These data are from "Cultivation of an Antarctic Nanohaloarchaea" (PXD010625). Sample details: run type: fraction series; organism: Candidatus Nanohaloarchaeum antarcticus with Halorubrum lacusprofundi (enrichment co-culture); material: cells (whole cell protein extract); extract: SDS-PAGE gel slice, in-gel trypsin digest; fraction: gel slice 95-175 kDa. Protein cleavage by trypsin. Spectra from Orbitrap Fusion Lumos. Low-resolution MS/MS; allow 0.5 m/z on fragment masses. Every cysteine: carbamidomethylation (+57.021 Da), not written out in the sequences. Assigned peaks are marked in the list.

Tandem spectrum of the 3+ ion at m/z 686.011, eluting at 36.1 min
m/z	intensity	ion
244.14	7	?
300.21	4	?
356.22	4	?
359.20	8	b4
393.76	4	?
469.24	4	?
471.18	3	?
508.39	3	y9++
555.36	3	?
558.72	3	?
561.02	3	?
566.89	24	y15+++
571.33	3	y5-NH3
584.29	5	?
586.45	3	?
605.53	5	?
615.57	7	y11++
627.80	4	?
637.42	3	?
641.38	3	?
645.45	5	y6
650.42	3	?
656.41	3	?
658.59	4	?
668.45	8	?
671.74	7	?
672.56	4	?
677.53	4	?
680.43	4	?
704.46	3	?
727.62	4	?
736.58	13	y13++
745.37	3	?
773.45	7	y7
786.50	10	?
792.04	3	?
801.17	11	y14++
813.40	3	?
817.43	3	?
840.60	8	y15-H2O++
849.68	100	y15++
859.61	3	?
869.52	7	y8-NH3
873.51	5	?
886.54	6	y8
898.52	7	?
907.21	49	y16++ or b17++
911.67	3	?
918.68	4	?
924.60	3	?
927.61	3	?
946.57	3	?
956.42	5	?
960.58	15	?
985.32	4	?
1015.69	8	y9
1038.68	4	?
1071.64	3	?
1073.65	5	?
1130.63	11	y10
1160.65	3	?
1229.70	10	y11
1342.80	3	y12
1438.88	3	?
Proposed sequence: SGVDPEEIVDELQGTRSPK (99%)
Mods: none
Elemental formula: C86H142N24O34
Theoretical neutral mass: 2055.0120 Da
Backbone bonds with an ion: 10 of 18
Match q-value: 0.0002
Measured neutral mass: 2055.011 Da